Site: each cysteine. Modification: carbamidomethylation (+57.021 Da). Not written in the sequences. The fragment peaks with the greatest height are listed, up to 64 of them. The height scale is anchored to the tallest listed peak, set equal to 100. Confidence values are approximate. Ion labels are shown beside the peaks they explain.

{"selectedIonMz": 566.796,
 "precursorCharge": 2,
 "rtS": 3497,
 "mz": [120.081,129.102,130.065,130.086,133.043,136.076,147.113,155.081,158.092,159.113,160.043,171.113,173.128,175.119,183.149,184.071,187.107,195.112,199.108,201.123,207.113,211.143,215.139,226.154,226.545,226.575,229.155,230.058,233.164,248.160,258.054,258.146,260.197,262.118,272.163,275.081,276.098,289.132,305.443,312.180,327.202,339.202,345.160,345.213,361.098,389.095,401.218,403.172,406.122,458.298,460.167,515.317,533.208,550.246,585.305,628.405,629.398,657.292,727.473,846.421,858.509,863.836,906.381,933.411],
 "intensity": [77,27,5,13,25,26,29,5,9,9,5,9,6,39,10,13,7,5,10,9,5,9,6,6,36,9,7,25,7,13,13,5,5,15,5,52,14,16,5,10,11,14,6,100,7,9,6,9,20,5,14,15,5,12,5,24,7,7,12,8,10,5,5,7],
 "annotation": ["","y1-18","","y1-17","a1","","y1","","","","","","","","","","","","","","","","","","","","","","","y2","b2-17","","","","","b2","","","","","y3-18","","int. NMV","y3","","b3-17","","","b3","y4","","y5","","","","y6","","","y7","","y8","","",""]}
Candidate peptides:
  CNMVIGIPTK: 0.99
Elemental formula: C48H85N13O14S2
Monoisotopic mass: 1131.5780 Da
Matched intensity: 42%
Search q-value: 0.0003
From protein: Cell shape-determining protein MreB (mreB, A0ABX5QR97)
Protein positions: 96-105
Order not shown by the fragments: C1-N2

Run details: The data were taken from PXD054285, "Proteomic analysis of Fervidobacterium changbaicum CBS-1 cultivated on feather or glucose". organism=Fervidobacterium changbaicum. Conditions of this sample: strain: CBS-1; genome: CP026721. The peptides come from proteins digested with trypsin. Acquisition was done on Orbitrap Exploris 480.